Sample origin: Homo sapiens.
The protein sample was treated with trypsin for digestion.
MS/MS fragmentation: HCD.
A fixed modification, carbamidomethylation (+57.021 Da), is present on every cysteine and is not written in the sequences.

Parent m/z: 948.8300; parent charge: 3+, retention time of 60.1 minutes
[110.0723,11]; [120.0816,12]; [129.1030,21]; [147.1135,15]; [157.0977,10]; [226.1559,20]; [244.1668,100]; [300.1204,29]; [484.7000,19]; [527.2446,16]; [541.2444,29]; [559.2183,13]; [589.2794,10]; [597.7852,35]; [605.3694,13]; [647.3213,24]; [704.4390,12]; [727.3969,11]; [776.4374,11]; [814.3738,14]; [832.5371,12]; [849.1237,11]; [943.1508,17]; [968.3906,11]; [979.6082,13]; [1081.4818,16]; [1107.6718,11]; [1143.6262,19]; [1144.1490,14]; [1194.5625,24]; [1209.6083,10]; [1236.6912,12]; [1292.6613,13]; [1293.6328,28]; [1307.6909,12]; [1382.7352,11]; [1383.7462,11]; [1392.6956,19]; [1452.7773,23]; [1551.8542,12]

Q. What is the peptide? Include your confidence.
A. SPDMQGSHQLLVVSEEQFKVFTLPK
Confidence: high
Other candidates: nothing close

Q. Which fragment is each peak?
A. y1 (147.1135) | y2 (244.1668) | y5 (605.3694) | y6 (704.4390) | y7 (832.5371) | y8 (979.6082) | y9 (1107.6718) | y10 (1236.6912) | y12 (1452.7773) | y13 (1551.8542) | y13^2 (776.4374) | y20^2 (1143.6262) | y22^3 (849.1237) | b3 (300.1204) | b5 (559.2183) | b9 (968.3906) | b9^2 (484.7000) | b10 (1081.4818) | b10^2 (541.2444) | b11 (1194.5625) | b11^2 (597.7852) | b12 (1293.6328) | b12^2 (647.3213) | b13 (1392.6956) | y1-18 (129.1030) | y2-18 (226.1559) | b11-17^2 (589.2794) | b23-17^2 (1292.6613) | a2 (157.0977) | precursor-17^3 (943.1508) | Imm-H (110.0723) | Imm-F (120.0816)